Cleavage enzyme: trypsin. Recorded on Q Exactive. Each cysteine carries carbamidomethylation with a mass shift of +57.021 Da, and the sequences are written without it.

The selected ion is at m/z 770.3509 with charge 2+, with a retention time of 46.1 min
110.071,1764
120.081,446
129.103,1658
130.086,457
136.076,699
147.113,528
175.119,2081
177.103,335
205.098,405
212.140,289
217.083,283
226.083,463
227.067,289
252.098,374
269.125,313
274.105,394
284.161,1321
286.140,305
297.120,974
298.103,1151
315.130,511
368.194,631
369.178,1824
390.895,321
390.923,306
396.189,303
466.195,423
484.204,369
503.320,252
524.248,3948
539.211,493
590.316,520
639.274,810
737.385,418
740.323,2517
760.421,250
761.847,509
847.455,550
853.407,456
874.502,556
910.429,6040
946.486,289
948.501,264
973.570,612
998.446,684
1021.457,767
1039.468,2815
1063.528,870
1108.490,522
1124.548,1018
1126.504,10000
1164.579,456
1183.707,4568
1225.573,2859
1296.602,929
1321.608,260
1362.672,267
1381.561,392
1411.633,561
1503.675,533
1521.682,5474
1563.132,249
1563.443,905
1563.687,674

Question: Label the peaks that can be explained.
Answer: 1126.504 is y10 | 910.429 is y8 | 524.248 is y4 | 1225.573 is y11 | 1039.468 is y9 | 740.323 is y6 | 175.119 is y1 | 298.103 is b3-NH3 | 297.120 is b3-H2O | 1296.602 is y12 | 639.274 is y5 | 1021.457 is y9-H2O | 136.076 is Imm-Y | 998.446 is b10-H2O | 1411.633 is y13 | 1108.490 is y10-H2O | 315.130 is b3 | 226.083 is b2-H2O | 853.407 is y7 | 274.105 is SEG internal | 484.204 is b5-NH3 | 286.140 is N(+0.98)AV internal | 396.189 is b4-H2O | 227.067 is b2-NH3 | 217.083 is SE internal

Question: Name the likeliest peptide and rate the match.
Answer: QN(+0.98)AVSEGLTDYADR [very strong]

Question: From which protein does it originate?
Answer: Aldehyde-alcohol dehydrogenase (adhE, A0A0B7H3C5, Treponema phagedenis), residues 463 to 476.

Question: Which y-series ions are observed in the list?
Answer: y1, y4, y5, y6, y7, y8, y9, y10, y11, y12 and y13.

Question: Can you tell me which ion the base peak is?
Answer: The peak at m/z 1126.504 belongs to y10, i.e. the last 10 residues (SEGLTDYADR), charge 1+.